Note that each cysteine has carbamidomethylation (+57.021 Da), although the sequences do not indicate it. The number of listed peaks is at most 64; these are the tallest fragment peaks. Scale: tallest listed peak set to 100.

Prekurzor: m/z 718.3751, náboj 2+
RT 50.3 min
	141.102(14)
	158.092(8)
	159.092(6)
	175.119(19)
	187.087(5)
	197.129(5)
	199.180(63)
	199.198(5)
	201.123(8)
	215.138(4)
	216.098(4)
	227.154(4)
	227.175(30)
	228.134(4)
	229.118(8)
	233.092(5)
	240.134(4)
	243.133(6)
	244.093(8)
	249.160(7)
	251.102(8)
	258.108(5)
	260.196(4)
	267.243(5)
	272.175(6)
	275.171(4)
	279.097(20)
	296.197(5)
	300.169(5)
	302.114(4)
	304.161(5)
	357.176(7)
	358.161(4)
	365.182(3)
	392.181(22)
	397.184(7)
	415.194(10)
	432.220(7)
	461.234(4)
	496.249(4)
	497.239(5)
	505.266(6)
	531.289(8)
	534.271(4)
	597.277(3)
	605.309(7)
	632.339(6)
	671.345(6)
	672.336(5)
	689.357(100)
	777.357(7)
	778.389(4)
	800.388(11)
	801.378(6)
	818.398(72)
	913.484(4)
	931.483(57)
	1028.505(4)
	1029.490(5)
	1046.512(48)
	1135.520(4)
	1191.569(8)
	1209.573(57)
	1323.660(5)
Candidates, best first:
#1 LLYDLEGTVQER | secure
Mods: none
Monoisotopic mass: 1434.7355 Da
Precursor mass error: +0.1 ppm
Matched intensity: 80%
Bond coverage: 10 of 11
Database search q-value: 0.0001
Organism: Madurella mycetomatis
Observed mass: 1434.736 Da
Order not shown by the fragments: none
Annotation:
175.119 y1
304.161 y2
432.220 y3
531.289 y4
632.339 y5
689.357 y6
818.398 y7
931.483 y8
1046.512 y9
1209.573 y10
227.175 b2
505.266 b4
158.092 y1-NH3
415.194 y3-NH3
671.345 y6-H2O
672.336 y6-NH3
800.388 y7-H2O
801.378 y7-NH3
1028.505 y9-H2O
1029.490 y9-NH3
1191.569 y10-H2O
199.180 a2
201.123 internal TV
215.138 internal LE-CO
228.134 internal VQ
229.118 internal DL
243.133 internal LE
251.102 internal YD-CO
258.108 internal QE
279.097 internal YD
357.176 internal VQE
358.161 internal DLE
392.181 internal LYD

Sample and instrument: The sample under study is from Madurella mycetomatis. Sample details: strain: MM55; material: mycelia; treatment: iron limitation; time: 7 days; medium: iron-deplete yeast nitrogen base with glucose and glutamine, pH 6.5; extract: SDS lysate, FASP tryptic digest. Enzyme used for proteolysis: trypsin. The peptide ions were fragmented by HCD; the mass spectrometer was Q Exactive.